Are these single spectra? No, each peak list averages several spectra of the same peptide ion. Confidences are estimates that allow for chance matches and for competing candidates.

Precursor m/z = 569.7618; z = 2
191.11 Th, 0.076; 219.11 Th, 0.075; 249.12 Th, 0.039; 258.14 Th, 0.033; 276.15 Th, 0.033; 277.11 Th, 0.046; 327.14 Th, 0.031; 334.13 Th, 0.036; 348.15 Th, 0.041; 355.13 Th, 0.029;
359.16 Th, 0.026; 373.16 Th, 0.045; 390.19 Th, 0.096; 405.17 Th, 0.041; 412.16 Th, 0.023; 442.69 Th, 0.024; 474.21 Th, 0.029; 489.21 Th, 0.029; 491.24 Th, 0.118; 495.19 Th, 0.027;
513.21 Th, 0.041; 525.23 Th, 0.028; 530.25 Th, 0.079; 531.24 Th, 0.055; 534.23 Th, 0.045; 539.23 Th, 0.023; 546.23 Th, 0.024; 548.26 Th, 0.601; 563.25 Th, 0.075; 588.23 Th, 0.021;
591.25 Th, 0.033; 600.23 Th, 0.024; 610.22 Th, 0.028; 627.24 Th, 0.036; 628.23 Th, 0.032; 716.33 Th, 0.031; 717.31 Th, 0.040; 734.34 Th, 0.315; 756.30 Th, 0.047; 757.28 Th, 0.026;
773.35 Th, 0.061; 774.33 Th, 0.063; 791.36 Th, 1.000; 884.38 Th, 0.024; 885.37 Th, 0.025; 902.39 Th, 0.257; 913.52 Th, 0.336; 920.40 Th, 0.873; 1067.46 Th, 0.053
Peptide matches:
* AFEGWGTNEK - almost certain
PTMs: none
Elemental formula: C51H71N13O17
Calculated monoisotopic mass: 1137.5091 Da
Intensity explained: 84%
Backbone bonds with an ion: 8 of 9
Order taken from the database: E9-K10
What each peak is:
y2 +EK: 276.15
y3 +N: 390.19
y4 +T: 491.24
y5 +G: 548.26
y6 +W: 734.34
y7 +G: 791.36
y8 +E: 920.40
y9 +F: 1067.46
y9^2+: 534.23
b2 +AF: 219.11
b3 +E: 348.15
b4 +G: 405.17
b5 +W: 591.25
y2-H2O: 258.14
y3-NH3: 373.16
y4-NH3: 474.21
y5-H2O: 530.25
y5-NH3: 531.24
y6-H2O: 716.33
y6-NH3: 717.31
y6-NH3^2+: 359.16
y7-H2O: 773.35
y7-NH3: 774.33
y8-H2O: 902.39
y9-H2O^2+: 525.23
a2: 191.11
a5: 563.25
internal-FE-CO: 249.12
internal-FE: 277.11
internal-FEG: 334.13

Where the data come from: Sampled organism(s): Zea mays. MS/MS fragmentation: CID.